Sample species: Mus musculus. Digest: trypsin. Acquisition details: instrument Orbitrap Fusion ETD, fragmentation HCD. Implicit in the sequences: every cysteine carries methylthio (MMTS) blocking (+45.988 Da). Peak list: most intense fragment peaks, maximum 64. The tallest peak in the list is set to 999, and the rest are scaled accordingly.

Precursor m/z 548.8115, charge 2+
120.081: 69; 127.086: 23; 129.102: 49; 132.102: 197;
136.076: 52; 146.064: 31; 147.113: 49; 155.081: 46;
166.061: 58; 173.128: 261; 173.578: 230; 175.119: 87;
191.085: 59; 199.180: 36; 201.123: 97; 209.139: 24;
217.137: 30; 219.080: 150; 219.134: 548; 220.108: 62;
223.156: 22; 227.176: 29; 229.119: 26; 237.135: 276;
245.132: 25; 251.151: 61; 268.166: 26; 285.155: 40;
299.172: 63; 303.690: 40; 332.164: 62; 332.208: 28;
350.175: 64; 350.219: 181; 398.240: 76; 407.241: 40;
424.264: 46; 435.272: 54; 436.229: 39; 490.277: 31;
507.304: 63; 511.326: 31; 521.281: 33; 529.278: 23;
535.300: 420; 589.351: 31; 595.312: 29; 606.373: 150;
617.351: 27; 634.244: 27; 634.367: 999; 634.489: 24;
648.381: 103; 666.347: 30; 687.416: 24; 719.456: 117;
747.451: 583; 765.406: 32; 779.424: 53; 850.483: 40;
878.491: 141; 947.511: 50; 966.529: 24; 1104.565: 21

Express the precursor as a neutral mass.
A neutral mass of 1095.608 Da follows from (m/z − 1.00728) × 2.

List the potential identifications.
VHIGQVIMSI
Chance of being right: 99%

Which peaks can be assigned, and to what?
y1 (132.102); int. MS-CO (191.085); y2-H2O (201.123); a2 (209.139); int. IM-CO (217.137); int. MS (219.080); y2 (219.134); int. HI-CO (223.156); b2 (237.135); int. IM (245.132); int. HI (251.151); int. GQV (285.155); int. IGQ (299.172); y3-H2O (332.164); b3-H2O (332.208); y3 (350.175); b3 (350.219); int. IGQV (398.240); b4 (407.241); int. HIGQ (436.229); y9-H2O 2+ (490.277); a5 (507.304); b5 (535.300); a6 (606.373); b6 (634.367); a7 (719.456); b7 (747.451); b8 (878.491); b9-H2O (947.511)